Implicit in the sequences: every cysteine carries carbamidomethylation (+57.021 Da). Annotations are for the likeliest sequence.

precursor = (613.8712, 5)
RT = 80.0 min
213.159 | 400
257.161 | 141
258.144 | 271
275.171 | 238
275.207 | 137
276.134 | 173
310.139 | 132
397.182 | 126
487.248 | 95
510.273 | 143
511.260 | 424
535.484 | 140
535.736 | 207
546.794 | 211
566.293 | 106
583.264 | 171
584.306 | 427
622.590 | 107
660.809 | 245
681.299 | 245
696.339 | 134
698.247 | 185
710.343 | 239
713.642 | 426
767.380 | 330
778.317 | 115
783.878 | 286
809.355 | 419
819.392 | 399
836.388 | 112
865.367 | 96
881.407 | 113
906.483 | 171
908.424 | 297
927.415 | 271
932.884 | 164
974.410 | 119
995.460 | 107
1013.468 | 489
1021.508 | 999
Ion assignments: 275.171 = y2+ +QK; 487.248 = y4+ +PD; 584.306 = y5+ +P; 881.407 = y7+ +CH; 583.264 = y9++ +FH; 681.299 = y17+++; 713.642 = y18+++ +P; 397.182 = b4+; 510.273 = b5+ +I; 696.339 = b6+ +W; 767.380 = b7+ +A; 927.415 = b8+ +C; 257.161 = y2-H2O+; 258.144 = y2-NH3+; 566.293 = y5-H2O+; 310.139 = int(PPD)
Assignment: TTGHIWACPPSEGDDYIFHCHPPDQK [strong]
Theoretical neutral mass: 3064.3232 Da | Mass error: -1.2 ppm | Matched intensity: 35% | Backbone bonds with an ion: 11 of 25 | Residues the ladder does not order: T1-H4, P10-I17, F18-H19, C20-H21, P23-D24, Q25-K26

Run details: Organism: Homo sapiens. The fragments were produced by HCD.